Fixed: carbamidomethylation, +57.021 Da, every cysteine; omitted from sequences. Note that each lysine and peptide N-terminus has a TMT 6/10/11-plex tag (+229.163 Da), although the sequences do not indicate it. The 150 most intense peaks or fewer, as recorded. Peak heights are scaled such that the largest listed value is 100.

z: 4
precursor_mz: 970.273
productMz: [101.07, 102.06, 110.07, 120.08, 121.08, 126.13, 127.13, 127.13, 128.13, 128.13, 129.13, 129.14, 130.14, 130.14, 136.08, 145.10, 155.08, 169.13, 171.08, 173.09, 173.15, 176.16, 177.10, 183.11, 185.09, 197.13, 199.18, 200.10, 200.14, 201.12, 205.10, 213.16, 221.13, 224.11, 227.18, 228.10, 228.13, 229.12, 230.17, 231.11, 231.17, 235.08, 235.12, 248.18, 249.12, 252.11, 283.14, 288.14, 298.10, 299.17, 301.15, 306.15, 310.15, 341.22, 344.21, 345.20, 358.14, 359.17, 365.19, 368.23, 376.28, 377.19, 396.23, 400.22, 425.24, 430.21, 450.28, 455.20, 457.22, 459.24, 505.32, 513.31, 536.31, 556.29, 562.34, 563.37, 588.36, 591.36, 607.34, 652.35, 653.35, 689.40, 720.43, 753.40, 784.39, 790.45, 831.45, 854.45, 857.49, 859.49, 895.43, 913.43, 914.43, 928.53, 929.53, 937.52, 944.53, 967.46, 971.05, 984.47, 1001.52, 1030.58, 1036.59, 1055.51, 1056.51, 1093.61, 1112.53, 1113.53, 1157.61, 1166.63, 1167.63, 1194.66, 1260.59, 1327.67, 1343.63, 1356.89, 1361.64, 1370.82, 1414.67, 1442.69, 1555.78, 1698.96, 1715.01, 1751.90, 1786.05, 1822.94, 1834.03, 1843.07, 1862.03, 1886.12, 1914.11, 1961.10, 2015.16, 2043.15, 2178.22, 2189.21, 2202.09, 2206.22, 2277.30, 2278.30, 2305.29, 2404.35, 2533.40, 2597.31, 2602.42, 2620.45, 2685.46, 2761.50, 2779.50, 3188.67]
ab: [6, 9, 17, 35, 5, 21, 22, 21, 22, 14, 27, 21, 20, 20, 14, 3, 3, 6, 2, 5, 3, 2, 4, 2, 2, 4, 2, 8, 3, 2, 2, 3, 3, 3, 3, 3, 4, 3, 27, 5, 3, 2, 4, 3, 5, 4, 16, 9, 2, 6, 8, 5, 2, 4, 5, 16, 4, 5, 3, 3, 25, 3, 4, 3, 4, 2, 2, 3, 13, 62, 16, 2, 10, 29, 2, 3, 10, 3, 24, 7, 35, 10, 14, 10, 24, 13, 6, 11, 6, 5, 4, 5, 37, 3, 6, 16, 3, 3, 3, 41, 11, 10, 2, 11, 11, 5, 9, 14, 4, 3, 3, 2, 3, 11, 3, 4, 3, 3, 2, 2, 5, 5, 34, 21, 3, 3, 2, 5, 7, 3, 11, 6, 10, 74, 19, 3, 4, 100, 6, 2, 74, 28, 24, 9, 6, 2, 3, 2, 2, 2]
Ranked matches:
1. DPSKIKWGDAGAEYVVESTGVFTTM(ox)EK: 99%
Matched intensity: 57%
Bonds covered: 19 of 26
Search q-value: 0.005
From protein: Glyceraldehyde-3-phosphate dehydrogenase (GAPDH, P04406)
Residues: 81-107
Organism: Homo sapiens
Order not fixed by the main ion series: P2-K6, W7-D9, G20-V21
Peak annotations: E immonium 102.06, F immonium 120.08, F immonium M+1 121.08, tag reporter 126.13, tag reporter 127.13, tag reporter 127.13, tag reporter 128.13, tag reporter 128.13, tag reporter 129.13, tag reporter 129.14, tag reporter 130.14, tag reporter 130.14, Y immonium 136.08, internal PS 185.09, internal AGA 200.10, internal VE-CO 201.12, internal FT-CO 221.13, internal VE 229.12, whole tag 230.17, internal FT-H2O 231.11, whole tag M+1 231.17, internal FT 249.12, b1 345.20, y1 376.28, y2 505.32, y3-CH4SO 588.36, y3 652.35, y4-CH4SO 689.40, y4 753.40, y5-CH4SO 790.45, y5 854.45, y6-CH4SO 937.52, y6 1001.52, y7-CH4SO 1036.59, y8-CH4SO 1093.61, y8 1157.61, y9-CH4SO 1194.66, b6 1356.89, y12-H2O 1555.78, b9 1715.01, b26^2 1751.90, b10 1786.05, b11 1843.07, a12 1886.12, b12 1914.11, a13 2015.16, b13 2043.15, a14 2178.22, b14 2206.22, a15 2277.30, a15 M+1 2278.30, b15 2305.29, b16 2404.35, b17 2533.40, b18-H2O 2602.42, b18 2620.45

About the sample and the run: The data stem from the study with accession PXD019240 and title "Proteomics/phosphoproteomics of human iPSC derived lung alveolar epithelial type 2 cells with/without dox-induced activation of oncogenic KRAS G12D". This sample is of Homo sapiens origin. Sample details: strain: iPSC line with NKX2-1 GFP and SFTPC tdTomato reporters; material: iPSC-derived alveolar epithelial type 2 cells; genotype: doxycycline-inducible KRAS G12D in AAVS1; extract: whole proteome; tmt mix: doxycycline vs vehicle. The digestion used trypsin. Instrument for these spectra: Q Exactive HF-X. These are deconvoluted peaks, so an ion of higher charge, the precursor included, can appear at its 1+ m/z.